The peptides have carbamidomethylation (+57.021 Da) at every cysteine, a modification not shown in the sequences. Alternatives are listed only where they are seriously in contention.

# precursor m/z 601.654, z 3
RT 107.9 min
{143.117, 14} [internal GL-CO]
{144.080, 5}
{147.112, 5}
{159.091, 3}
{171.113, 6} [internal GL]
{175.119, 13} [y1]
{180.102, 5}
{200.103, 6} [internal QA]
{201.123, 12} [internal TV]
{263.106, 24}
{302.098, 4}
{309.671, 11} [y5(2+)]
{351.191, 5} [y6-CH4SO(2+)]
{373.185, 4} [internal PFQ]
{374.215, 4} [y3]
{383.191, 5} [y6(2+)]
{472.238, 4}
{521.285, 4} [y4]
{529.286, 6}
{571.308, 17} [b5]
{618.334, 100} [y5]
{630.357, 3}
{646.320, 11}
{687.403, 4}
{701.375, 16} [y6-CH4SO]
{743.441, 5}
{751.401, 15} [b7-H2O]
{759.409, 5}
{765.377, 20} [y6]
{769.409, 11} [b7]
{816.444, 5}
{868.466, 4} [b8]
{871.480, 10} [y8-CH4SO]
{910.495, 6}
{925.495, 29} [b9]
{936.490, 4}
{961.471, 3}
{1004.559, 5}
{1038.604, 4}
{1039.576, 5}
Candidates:
- KVDIDPTVGLM(ox)PFQAR (99%)
PTMs: oxidation on M11 | Share of listed intensity explained: 72% | Backbone bonds with an ion: 9 of 15 | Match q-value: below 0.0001 | Source protein: Succinate--CoA ligase [ADP-forming] subunit beta (sucC, Q6MGW1) | Protein positions: 146-161 | Observed mass: 1801.940 Da

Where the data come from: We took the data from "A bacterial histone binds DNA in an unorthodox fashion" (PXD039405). Experimental condition: organism: Bdellovibrio bacteriovorus; material: cells; extract: whole cell extract; method: Q Exactive, HCD, 120 min gradient. Cleaved with trypsin. The spectra were recorded with HCD fragmentation.